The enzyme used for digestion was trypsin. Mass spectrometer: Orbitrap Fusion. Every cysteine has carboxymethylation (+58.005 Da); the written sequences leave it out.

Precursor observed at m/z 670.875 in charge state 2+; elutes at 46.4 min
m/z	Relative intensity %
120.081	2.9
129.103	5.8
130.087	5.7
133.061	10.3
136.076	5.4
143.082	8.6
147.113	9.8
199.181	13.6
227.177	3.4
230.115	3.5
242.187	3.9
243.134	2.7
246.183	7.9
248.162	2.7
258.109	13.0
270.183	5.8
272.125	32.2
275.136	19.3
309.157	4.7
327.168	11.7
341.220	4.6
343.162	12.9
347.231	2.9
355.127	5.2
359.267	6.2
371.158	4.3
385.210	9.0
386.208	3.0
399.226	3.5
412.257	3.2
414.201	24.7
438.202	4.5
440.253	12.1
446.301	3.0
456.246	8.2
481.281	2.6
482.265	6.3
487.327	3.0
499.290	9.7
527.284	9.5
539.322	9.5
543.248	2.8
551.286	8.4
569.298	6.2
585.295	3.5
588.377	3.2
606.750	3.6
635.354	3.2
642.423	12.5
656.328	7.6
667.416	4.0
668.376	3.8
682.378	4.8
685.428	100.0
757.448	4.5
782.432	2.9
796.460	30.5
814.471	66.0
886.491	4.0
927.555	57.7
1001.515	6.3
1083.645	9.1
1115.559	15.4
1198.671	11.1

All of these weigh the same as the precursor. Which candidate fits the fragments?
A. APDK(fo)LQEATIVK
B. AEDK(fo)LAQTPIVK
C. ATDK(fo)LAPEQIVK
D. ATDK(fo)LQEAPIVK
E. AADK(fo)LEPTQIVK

Best fit: E
b and y ions with a match: 4 for A, 7 for B, 5 for C, 4 for D and 16 for E.

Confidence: 90%
Ions assigned: 129.10 -> y1-H2O+ | 130.09 -> y1-NH3+ | 143.08 -> b2+ | 147.11 -> y1+ | 230.12 -> a3+ | 242.19 -> int K(fo)L-CO | 243.13 -> int LE | 246.18 -> y2+ | 258.11 -> b3+ | 270.18 -> int K(fo)L | 272.13 -> int DK(fo) | 309.16 -> int PTQ-H2O | 327.17 -> int PTQ | 341.22 -> int QIV | 343.16 -> int ADK(fo) | 359.27 -> y3+ | 385.21 -> int DK(fo)L | 399.23 -> y7-NH3++ | 414.20 -> b4+ | 440.25 -> int PTQI | 456.25 -> int ADK(fo)L | 487.33 -> y4+ | 499.29 -> a5+ | 527.28 -> b5+ | 539.32 -> int PTQIV | 588.38 -> y5+ | 635.35 -> y11++ | 656.33 -> b6+ | 667.42 -> y6-H2O+ | 685.43 -> y6+ | 796.46 -> y7-H2O+ | 814.47 -> y7+ | 927.56 -> y8+ | 1083.65 -> y9+ | 1198.67 -> y10+